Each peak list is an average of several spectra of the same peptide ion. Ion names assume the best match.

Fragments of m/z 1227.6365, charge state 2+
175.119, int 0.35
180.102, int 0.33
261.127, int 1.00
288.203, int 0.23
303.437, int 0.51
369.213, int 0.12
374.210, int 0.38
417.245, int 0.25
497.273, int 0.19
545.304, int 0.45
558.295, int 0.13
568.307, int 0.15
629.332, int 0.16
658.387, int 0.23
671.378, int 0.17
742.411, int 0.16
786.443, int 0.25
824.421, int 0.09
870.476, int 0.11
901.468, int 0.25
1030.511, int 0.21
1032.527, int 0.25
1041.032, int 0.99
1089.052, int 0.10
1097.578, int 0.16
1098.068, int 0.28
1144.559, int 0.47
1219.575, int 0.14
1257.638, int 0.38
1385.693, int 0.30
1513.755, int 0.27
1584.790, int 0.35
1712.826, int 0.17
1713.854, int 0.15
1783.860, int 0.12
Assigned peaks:
261.127  b2
1041.032  y18++
1144.559  y9
545.304  y4
374.210  b3
1257.638  y10
175.119  y1
1584.790  y13
1385.693  y11
1098.068  y19++ isotope
1513.755  y12
901.468  y7
786.443  y6
417.245  y3
1032.527  y18-NH3++
288.203  y2
658.387  y5
1030.511  y8
497.273  internal-PSLAQ
671.378  b6
629.332  y10++
742.411  b7
1097.578  y19++
568.307  internal-PSLAQA
558.295  b5
369.213  internal-PSLA
870.476  b8
1089.052  y19-NH3++
Peptide matches:
* LM[+15.9949]IPSLAQAQQLNEDQIQELR (0.99)
PTMs: oxidation on M2; Elemental formula: C104H176N30O36S; Monoisotopic mass: 2453.2584 Da; Explained intensity: 85%; Protein: Soluble lytic murein transglycosylase (slt, P0AGC3); Taxon: Escherichia coli

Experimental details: The sample material stems from Escherichia coli. The spectra were recorded with HCD fragmentation.